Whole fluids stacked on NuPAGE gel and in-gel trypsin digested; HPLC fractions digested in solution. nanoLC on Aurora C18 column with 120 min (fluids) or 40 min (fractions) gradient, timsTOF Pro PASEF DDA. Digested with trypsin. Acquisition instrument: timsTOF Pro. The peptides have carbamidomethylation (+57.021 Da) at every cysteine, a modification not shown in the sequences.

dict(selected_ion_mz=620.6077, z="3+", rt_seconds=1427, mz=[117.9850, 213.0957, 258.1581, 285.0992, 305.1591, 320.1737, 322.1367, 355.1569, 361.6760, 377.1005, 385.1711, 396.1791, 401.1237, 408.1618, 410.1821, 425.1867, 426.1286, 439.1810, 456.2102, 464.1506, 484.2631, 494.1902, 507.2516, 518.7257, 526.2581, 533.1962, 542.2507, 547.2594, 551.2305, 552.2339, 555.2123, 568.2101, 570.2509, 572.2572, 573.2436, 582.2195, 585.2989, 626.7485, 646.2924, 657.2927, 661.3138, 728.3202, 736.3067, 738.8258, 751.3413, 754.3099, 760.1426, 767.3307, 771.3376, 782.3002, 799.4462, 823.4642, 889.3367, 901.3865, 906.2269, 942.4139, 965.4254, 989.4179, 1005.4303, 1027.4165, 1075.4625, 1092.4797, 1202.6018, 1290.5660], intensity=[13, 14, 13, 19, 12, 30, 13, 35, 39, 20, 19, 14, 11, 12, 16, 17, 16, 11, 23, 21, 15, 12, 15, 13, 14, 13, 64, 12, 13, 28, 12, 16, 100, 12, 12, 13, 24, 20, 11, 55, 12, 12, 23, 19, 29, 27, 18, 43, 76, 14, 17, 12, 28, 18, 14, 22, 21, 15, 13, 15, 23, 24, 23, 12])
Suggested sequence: M(+15.99)HVWPTSSFNSNHDGK (high, 99%)
Molecular formula: C80H114N24O26S; Calculated mass: 1858.8057 Da; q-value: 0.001; Neutral mass: 1858.801 Da
Marked peaks: 570.2509: b4+, 771.3376: y7+, 542.2507: a4+, 657.2927: y6+, 320.1737: b3-CH4SO+, 552.2339: b4-H2O+, 754.3099: y7-NH3+, 1092.4797: y10+, 1075.4625: y10-NH3+, 942.4139: b8+, 738.8258: y13++, 285.0992: b2+, 901.3865: y8-NH3+, 1005.4303: y9+, 1290.5660: b11+